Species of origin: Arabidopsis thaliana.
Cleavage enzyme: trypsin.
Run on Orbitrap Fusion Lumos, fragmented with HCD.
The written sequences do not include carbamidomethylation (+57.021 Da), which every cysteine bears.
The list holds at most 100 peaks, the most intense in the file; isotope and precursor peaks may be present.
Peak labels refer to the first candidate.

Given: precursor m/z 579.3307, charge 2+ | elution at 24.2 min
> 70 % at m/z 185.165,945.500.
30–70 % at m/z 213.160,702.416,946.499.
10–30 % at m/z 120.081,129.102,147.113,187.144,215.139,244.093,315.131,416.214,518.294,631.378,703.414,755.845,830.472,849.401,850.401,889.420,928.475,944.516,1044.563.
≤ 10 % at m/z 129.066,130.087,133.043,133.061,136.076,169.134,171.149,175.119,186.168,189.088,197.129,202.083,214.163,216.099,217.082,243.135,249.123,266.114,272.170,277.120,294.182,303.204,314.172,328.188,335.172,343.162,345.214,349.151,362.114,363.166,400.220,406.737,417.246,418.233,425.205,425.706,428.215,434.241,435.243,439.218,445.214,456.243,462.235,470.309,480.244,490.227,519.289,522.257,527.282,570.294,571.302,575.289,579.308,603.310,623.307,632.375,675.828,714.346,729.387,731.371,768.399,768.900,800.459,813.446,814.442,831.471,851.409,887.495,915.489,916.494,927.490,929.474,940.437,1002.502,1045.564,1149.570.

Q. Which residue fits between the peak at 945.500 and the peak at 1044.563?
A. The difference is 99.063, which corresponds to valine (V), residue mass 99.068.

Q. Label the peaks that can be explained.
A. 147.113 is y1, 303.204 is y3, 417.246 is y4, 518.294 is y5, 631.378 is y6, 702.416 is y7, 830.472 is y8, 945.500 is y9, 1044.563 is y10, 213.160 is b2, 328.188 is b3, 456.243 is b4, 527.282 is b5, 129.102 is y1-H2O, 130.087 is y1-NH3, 400.220 is y4-NH3, 813.446 is y8-NH3, 406.737 is y8-H2O 2+, 927.490 is y9-H2O, 928.475 is y9-NH3, 439.218 is b4-NH3, 185.165 is a2, 187.144 is LT-CO internal, 197.129 is LT-H2O internal, 215.139 is LT internal, 216.099 is TN internal, 244.093 is DQ internal, 315.131 is DQA internal, 343.162 is VDQ internal, 428.215 is DQAL internal, 186.168 is a2 isotope, 214.163 is b2 isotope, 703.414 is y7 isotope, 814.442 is y8-NH3 isotope, 831.471 is y8 isotope, 929.474 is y9-NH3 isotope, 946.499 is y9 isotope, 1045.564 is y10 isotope

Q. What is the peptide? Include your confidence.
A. LVDQALTNGVK [99%]
Likely co-fragmented peptide: AGVCSNFLCNAKPGDK, 3+, precursor 579.94. Ions: 129.066 is b2, 416.214 is y4, 729.387 is y7, 889.420 is y8, 1002.502 is y9, 1149.570 is y10